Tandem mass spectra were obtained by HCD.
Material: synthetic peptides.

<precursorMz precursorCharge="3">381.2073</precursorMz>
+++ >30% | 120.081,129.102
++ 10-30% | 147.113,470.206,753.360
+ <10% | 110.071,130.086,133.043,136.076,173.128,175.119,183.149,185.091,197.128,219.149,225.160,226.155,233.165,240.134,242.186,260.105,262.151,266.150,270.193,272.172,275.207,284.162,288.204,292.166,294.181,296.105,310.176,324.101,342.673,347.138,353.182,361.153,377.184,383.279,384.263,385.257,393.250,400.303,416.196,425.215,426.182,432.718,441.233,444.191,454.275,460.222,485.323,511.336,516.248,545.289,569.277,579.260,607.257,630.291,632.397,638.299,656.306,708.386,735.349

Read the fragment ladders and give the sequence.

With m/z 381.2073 and charge 3+, the precursor has a neutral mass of 1140.600 Da.

y ladder, starting at 19.018 for water plus a proton, read from the C-terminus:
y1 147.113: +128.095 = K
y2 310.176: +163.063 = Y
y3 470.206: +160.030 = C(+57.02)
y4 569.277: +99.071 = V
y5 656.306: +87.029 = S
y6 753.360: +97.054 = P
From the final y ion to the whole peptide (MH+): 388.25 = an unresolved gap

From these steps alone: <gap 388.25>PSVC(cam)YK.

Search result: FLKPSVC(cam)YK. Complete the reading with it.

The gap of 388.25 is FLK, calculated 388.247.
The peptide's calculated mass is 1140.600 Da.

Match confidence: confident
Fragment matches:
120.08	imm F
129.10	y1-H2O
753.36	y6
470.21	y3
147.11	y1
130.09	y1-NH3
296.11	internal C(cam)Y-CO
136.08	imm Y
233.17	a2
310.18	y2
377.18	y6++
656.31	y5
444.19	internal PSVC(cam)
569.28	y4
242.19	internal LK
133.04	imm C(cam)
284.16	internal PSV
441.23	y7++
324.10	internal C(cam)Y
735.35	y6-H2O
226.16	internal KP
266.15	internal PSV-H2O
185.09	internal PS
607.26	internal PSVC(cam)Y
292.17	y2-H2O
347.14	internal SVC(cam)
432.72	y7-NH3++
638.30	y5-H2O
260.11	internal VC(cam)